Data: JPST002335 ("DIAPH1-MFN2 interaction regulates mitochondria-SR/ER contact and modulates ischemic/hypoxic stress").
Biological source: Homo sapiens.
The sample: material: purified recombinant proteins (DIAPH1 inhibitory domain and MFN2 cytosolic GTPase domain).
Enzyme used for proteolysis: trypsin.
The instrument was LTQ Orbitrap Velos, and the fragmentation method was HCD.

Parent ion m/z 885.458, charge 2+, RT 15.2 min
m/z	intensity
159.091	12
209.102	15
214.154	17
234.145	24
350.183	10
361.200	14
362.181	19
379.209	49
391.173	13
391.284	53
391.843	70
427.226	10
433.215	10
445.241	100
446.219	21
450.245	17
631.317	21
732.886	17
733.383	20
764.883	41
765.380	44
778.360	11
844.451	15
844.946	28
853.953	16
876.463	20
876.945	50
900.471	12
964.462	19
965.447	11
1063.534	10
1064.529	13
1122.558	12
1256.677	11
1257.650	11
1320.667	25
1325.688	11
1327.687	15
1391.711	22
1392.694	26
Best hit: QLHAGSLVSVM[Oxidation]WPNSK (very strong, 99%)
Formula: C78H124N22O23S
Theoretical neutral mass: 1768.8930 Da
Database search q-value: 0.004
Species: Homo sapiens
Observed mass: 1768.901 Da
Residues whose order the peaks leave open: Q1-L2, G5-L7, S9-V10, P13-N14, S15-K16
Fragment assignments:
mz,ion
159.091,Imm-W
209.102,int HA
214.154,a2
234.145,y2
361.200,b3-H2O
362.181,b3-NH3
379.209,b3
427.226,y4-H2O
433.215,b4-NH3
445.241,y4
450.245,b4
631.317,y5
732.886,y14-CH4SO++
733.383,y14-CH4SO++ isotope
764.883,y14++
765.380,y14++ isotope
778.360,y6
876.463,precursor-H2O++
876.945,precursor-NH3++
964.462,y8
1063.534,y9
1064.529,y9 isotope
1122.558,b11-NH3
1320.667,y12
1325.688,b12
1391.711,y13